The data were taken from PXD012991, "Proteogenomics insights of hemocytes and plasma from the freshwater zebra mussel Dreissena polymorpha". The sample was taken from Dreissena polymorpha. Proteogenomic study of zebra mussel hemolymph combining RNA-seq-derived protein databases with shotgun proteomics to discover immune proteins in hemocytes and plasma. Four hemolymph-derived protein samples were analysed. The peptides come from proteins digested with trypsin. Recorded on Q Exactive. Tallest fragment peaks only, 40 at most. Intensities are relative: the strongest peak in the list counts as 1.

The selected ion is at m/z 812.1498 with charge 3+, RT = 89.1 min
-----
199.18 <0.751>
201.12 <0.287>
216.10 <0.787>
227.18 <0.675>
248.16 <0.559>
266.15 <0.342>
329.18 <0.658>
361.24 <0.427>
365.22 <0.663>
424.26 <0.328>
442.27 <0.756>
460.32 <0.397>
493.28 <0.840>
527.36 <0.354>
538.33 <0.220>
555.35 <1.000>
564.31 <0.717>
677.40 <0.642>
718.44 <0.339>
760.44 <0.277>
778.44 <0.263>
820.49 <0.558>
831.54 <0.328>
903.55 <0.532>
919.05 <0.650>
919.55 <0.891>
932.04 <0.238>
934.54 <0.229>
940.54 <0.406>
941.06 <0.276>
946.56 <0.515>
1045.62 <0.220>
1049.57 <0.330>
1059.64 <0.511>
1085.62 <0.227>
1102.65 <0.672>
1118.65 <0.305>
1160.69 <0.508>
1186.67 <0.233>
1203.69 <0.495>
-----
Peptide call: LLSQLPPAVQALTGVDLSK[Carbamyl]VLTK [fairly high, 90%]
PTMs: carbamylation on K19
Formula: C110H192N28O33
Calculated mass: 2433.4207 Da
Mass error: +2.8 ppm
Share of listed intensity explained: 76%
Cleavages seen: 14 of 22
Annotation: 199.18 [a2] | 201.12 [int. LS] | 216.10 [int. SQ] | 227.18 [b2] | 248.16 [y2] | 266.15 [int. PPA] | 329.18 [int. LSQ] | 361.24 [y3] | 365.22 [int. PPAV] | 424.26 [b4-H2O] | 442.27 [b4] | 493.28 [int. PPAVQ] | 527.36 [a5] | 538.33 [b5-NH3] | 555.35 [b5] | 564.31 [int. PPAVQA] | 718.44 [y6] | 820.49 [b8] | 831.54 [y7] | 919.55 [b9] | 932.04 [y18-NH3++] | 940.54 [y18++] | 946.56 [y8] | 1045.62 [y9] | 1085.62 [y10-NH3] | 1102.65 [y10] | 1118.65 [b11] | 1186.67 [y11-NH3] | 1203.69 [y11]